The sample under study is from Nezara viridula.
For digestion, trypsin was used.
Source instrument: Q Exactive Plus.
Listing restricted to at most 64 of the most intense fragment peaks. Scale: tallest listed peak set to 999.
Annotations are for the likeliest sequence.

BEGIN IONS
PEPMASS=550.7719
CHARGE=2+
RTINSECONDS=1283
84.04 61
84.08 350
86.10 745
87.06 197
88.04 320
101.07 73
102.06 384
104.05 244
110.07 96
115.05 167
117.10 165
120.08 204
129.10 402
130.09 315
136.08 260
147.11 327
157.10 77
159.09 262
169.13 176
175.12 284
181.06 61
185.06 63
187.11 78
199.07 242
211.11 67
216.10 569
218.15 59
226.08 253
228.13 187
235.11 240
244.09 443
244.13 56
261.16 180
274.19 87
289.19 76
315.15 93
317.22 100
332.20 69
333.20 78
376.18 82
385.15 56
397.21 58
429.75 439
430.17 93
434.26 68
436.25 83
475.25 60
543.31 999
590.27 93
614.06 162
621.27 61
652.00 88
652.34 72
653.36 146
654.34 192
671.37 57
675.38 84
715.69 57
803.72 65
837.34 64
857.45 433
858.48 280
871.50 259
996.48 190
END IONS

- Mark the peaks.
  [(84.04, "imm E-H2O"), (84.08, "imm K-NH3"), (87.06, "a1"), (101.07, "imm Q"), (102.06, "imm E"), (129.10, "y1-H2O"), (130.09, "y1-NH3"), (147.11, "y1"), (159.09, "imm W"), (216.10, "a2"), (226.08, "b2-H2O"), (244.09, "b2"), (317.22, "y3"), (397.21, "internal PEAV"), (430.17, "b3"), (543.31, "y5"), (653.36, "y6-H2O"), (654.34, "y6-NH3"), (671.37, "y6"), (837.34, "b7-H2O"), (857.45, "y7")]

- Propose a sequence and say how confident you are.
  NEWQPEAVK [0.99]

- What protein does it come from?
  CDK5RAP3-like protein (NEZAVI_LOCUS3026, A0A9P0E794), residues 26 to 34.

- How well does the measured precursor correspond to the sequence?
  The error is -0.5 ppm relative to the theoretical m/z of 550.7722.